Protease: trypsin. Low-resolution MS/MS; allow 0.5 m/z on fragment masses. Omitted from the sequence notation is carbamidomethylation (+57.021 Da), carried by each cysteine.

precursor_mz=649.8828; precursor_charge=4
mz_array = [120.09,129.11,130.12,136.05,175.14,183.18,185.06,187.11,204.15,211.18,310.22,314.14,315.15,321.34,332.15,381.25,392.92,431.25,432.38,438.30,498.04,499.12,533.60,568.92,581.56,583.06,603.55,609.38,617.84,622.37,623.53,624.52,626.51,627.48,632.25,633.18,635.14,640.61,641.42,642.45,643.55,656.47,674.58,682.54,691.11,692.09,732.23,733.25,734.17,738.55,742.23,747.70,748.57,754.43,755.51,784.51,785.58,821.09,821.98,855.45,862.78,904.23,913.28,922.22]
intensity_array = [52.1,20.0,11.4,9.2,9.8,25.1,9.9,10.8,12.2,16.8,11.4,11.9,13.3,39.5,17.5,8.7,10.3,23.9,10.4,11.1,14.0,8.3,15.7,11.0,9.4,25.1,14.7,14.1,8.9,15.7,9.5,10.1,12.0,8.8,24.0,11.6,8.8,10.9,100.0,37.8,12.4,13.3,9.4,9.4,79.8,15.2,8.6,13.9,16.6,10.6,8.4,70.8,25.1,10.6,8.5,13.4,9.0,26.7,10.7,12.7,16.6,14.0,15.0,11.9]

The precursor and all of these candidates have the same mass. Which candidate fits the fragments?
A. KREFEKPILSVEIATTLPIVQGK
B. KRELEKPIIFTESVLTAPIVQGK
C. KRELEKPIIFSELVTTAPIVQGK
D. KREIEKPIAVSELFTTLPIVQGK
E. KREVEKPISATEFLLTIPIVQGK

Candidate D: KREIEKPIAVSELFTTLPIVQGK. b and y ions that find a matching peak: 15 for A, 12 for B, 12 for C, 21 for D and 11 for E.

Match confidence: 99%
Matched peaks:
m/z 204.15: y2+
m/z 332.15: y3+
m/z 431.25: y4+
m/z 641.42: y6+
m/z 321.34: y6++
m/z 754.43: y7+
m/z 855.45: y8+
m/z 656.47: b5+
m/z 784.51: b6+
m/z 392.92: b6++
m/z 498.04: b8++
m/z 533.60: b9++
m/z 583.06: b10++
m/z 626.51: b11++
m/z 691.11: b12++
m/z 747.70: b13++
m/z 821.09: b14++
m/z 922.22: b16++
m/z 129.11: y1-H2O+
m/z 187.11: y2-NH3+
m/z 315.15: y3-NH3+
m/z 120.09: immonium F
m/z 642.45: y6+ M+1